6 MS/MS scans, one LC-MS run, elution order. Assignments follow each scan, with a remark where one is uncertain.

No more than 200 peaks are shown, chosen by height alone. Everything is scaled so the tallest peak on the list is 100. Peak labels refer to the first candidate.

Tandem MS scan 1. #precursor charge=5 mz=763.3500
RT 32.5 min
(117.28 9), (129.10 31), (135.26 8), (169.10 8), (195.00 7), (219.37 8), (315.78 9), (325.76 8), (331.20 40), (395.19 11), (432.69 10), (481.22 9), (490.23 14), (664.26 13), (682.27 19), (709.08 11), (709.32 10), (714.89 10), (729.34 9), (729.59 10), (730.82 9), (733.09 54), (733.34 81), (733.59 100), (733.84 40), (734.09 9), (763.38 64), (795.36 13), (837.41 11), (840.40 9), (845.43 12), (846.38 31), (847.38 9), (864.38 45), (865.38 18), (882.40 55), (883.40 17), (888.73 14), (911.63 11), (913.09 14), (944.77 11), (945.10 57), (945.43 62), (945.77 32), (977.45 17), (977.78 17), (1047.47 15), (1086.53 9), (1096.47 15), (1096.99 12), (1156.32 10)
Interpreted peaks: no assignments
Suggested sequence: unidentified

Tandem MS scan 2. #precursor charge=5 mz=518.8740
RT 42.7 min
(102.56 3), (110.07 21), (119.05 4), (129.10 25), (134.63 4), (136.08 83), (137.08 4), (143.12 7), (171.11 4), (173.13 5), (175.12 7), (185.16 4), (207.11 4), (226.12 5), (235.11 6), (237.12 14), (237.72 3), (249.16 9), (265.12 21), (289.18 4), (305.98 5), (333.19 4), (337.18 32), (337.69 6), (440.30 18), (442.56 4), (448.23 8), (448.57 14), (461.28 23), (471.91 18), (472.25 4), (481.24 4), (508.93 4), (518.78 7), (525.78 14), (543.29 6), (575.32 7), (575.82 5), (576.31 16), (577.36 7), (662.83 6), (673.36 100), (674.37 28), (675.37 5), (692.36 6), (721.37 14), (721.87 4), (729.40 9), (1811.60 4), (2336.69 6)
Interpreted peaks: no assignments
Suggested sequence: unidentified

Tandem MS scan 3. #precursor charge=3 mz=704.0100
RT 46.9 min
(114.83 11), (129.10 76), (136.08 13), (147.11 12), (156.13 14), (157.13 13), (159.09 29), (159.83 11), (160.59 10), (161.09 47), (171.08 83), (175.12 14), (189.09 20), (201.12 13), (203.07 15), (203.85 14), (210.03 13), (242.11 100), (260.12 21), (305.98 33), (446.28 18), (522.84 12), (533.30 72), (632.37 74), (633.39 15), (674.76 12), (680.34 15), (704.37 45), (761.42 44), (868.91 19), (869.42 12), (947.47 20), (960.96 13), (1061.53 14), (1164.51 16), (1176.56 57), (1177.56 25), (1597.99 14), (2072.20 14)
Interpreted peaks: no assignments
Suggested sequence: no confident match

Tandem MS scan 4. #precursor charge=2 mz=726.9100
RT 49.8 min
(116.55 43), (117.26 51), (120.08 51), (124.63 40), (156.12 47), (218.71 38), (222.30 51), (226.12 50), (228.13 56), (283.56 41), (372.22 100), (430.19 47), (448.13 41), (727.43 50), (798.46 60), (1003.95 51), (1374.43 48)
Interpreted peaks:
372.22  y3 +PQK
798.46  y7
228.13  b2 +LN
Suggested sequence: LNGEIQALELPQK
Conf.: 0.40
Next best: none

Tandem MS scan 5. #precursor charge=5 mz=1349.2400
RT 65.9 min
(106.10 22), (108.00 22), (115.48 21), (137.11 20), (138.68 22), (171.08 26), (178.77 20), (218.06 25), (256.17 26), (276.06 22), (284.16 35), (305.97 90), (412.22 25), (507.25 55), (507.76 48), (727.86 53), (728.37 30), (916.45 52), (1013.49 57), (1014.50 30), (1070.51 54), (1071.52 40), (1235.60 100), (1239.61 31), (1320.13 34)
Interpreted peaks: no assignments
Suggested sequence: not identified

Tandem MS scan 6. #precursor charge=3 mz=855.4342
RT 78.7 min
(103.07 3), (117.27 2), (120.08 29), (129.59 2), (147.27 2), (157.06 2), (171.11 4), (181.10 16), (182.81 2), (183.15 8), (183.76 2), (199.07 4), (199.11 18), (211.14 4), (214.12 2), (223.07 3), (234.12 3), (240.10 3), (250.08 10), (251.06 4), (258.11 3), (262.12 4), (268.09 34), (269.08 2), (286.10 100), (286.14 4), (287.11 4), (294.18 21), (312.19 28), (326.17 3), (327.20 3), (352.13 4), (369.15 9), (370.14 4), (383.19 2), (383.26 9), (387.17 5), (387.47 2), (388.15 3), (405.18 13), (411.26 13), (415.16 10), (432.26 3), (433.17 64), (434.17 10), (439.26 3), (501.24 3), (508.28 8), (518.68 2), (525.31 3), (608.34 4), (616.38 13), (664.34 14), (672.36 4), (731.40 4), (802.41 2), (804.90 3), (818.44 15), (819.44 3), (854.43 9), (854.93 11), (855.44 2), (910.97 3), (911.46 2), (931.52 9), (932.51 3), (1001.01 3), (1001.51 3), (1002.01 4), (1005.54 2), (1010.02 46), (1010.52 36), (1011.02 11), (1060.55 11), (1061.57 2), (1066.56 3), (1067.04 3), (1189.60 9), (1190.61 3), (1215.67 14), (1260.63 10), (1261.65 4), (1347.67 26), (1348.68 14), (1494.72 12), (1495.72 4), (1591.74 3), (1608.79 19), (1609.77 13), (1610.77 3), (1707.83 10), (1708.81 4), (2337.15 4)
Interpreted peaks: no assignments
Suggested sequence: not identified

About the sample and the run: Taxonomy: Homo sapiens. Sample details: run type: fraction series; material: kidney cortex biopsy, pooled; fraction: gel slice 03. Proteolysis was carried out with trypsin. Mass spectrometer: Q Exactive HF.